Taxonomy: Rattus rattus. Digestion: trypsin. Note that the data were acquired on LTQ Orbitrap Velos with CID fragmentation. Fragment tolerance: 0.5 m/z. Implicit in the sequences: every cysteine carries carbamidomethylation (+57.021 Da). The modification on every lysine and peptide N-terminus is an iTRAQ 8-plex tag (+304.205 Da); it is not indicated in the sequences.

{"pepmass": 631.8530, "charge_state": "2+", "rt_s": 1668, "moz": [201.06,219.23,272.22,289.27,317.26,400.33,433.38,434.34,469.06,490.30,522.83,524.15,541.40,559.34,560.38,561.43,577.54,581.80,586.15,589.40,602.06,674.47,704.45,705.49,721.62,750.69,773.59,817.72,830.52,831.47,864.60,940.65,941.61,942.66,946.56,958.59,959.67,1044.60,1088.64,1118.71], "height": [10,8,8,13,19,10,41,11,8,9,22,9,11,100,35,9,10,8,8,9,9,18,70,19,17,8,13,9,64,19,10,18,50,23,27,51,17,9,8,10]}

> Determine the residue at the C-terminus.
Residue: arginine (R).

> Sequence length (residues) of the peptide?
9 residues.

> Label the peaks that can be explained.
317.26 y3 +AAR, 559.34 y5 +IE, 674.47 y6 +D, 773.59 y7 +V, 830.52 y8 +G, 433.38 b1 +Q, 490.30 b2 +G, 589.40 b3 +V, 704.45 b4 +D, 946.56 b6 +IE, 1088.64 b8 +AA, 541.40 y5-H2O, 434.34 b1+i, 560.38 y5+i, 705.49 b4+i, 831.47 y8+i

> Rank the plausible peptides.
QGVDIEAAR (0.99)